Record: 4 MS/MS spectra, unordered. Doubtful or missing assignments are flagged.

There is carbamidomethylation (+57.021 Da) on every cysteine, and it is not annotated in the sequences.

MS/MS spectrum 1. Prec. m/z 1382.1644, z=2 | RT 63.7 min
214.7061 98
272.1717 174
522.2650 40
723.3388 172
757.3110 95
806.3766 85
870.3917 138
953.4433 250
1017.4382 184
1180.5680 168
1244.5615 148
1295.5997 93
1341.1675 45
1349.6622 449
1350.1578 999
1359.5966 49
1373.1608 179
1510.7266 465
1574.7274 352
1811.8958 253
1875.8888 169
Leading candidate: IICDNTGITTVSKN[+0.9840]NIFM[+15.9949]SNSYPR isolated at M+1 - probable, 85%
Cleavages seen: 8 of 23
Protein: Myeloperoxidase (MPO, P05164)
Location: 702-725
Marked peaks: 272.1717 = y2 | 522.2650 = y4 | 723.3388 = y6 | 757.3110 = b7-NH3 | 806.3766 = y7-CH4SO | 953.4433 = y8-CH4SO | 1017.4382 = y8 | 1180.5680 = y10-CH4SO | 1244.5615 = y10 | 1295.5997 = y11-CH4SO | 1349.6622 = prec-CH4SO++ | 1350.1578 = prec-CH4SO++ 13C | 1359.5966 = y11 | 1373.1608 = prec-NH3++ | 1510.7266 = y13-CH4SO | 1574.7274 = y13 | 1811.8958 = y16-CH4SO | 1875.8888 = y16

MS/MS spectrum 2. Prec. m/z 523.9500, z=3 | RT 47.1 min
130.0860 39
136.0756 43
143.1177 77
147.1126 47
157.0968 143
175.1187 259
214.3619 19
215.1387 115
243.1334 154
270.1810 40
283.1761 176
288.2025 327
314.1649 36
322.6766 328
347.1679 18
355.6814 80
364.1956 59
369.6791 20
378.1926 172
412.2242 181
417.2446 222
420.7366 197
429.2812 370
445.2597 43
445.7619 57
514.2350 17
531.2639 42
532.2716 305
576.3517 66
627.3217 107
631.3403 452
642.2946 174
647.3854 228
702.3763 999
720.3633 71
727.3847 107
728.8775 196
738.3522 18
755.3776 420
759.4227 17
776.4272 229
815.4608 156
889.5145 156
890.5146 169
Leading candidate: LN[+0.9840]RQNQIAVDEIR - possible, 40%; alternatively LNRQ[+0.9840]NQIAVDEIR - unlikely, 35%; alternatively LNRQN[+0.9840]QIAVDEIR - unlikely, 20%
Same sequence; the site is what is uncertain.
Protein: Myeloperoxidase (MPO, P05164)
Location: 557-569
Marked peaks for the first candidate: 175.1187 = y1 | 215.1387 = internal EI-CO | 243.1334 = internal EI | 288.2025 = y2 | 314.1649 = b5++ | 369.6791 = b6-NH3++ | 378.1926 = b6++ | 417.2446 = y3 | 514.2350 = internal N[+0.9840]RQN | 532.2716 = y4 | 627.3217 = b5 | 631.3403 = y5 | 702.3763 = y6 | 720.3633 = y12-NH3++ | 727.3847 = a6 | 728.8775 = y12++ | 738.3522 = b6-NH3 | 755.3776 = b6 | 815.4608 = y7

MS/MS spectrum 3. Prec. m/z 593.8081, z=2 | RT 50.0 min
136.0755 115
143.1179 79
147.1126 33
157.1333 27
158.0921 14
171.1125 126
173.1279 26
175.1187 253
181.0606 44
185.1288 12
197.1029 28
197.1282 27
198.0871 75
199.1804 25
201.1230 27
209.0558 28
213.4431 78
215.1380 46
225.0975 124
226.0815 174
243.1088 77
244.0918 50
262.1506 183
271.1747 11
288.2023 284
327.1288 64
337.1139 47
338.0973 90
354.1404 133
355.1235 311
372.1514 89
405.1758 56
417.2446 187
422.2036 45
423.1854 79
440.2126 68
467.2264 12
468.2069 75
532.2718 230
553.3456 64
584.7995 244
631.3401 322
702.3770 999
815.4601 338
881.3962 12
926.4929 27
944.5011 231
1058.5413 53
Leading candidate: QNQ[+0.9840]IAVDEIR - confident, 99%
Cleavages seen: 9 of 9
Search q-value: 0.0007
Protein: Myeloperoxidase (MPO, P05164)
Location: 560-569
Marked peaks: 143.1179 = internal AV-CO | 157.1333 = internal IA-CO | 158.0921 = y1-NH3 | 171.1125 = internal AV | 175.1187 = y1 | 185.1288 = internal IA | 225.0975 = b2-H2O | 226.0815 = b2-NH3 | 243.1088 = b2 | 244.0918 = internal NQ[+0.9840] | 271.1747 = y2-NH3 | 288.2023 = y2 | 354.1404 = b3-H2O | 355.1235 = b3-NH3 | 372.1514 = b3 | 417.2446 = y3 | 467.2264 = b4-H2O | 468.2069 = b4-NH3 | 532.2718 = y4 | 584.7995 = prec-H2O++ | 631.3401 = y5 | 702.3770 = y6 | 815.4601 = y7 | 881.3962 = b8-H2O | 926.4929 = y8-H2O | 944.5011 = y8 | 1058.5413 = y9

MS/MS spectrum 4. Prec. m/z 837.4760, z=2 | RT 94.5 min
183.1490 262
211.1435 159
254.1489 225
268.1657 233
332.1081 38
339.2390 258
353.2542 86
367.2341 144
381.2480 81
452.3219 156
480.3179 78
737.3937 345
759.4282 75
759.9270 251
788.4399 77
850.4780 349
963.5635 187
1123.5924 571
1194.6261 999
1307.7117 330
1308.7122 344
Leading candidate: VGPLLACIIGTQ[+0.9840]FRK - probable, 90%
Cleavages seen: 8 of 14
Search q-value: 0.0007
Protein: Myeloperoxidase (MPO, P05164)
Location: 657-671
Marked peaks: 183.1490 = internal PL-CO | 211.1435 = internal PL | 254.1489 = b3 | 268.1657 = internal GPL | 339.2390 = a4 | 367.2341 = b4 | 381.2480 = internal GPLL | 452.3219 = a5 | 480.3179 = b5 | 737.3937 = y6 | 759.4282 = y13++ | 850.4780 = y7 | 963.5635 = y8 | 1123.5924 = y9 | 1194.6261 = y10 | 1307.7117 = y11 | 1308.7122 = y11 13C

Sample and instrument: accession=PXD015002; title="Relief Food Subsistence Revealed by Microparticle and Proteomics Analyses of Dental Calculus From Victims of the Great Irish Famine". Sample origin: Homo sapiens. Proteomic and microparticle analysis of archaeological dental calculus from famine victims buried at a nineteenth-century workhouse, aimed at reconstructing diet variability. Dietary proteins (e.g. milk, egg) were identified in calculus from individual skeletons, with extraction and injection blanks run to monitor contamination. Digestion was done with trypsin. Measurements were performed with Q Exactive as the instrument.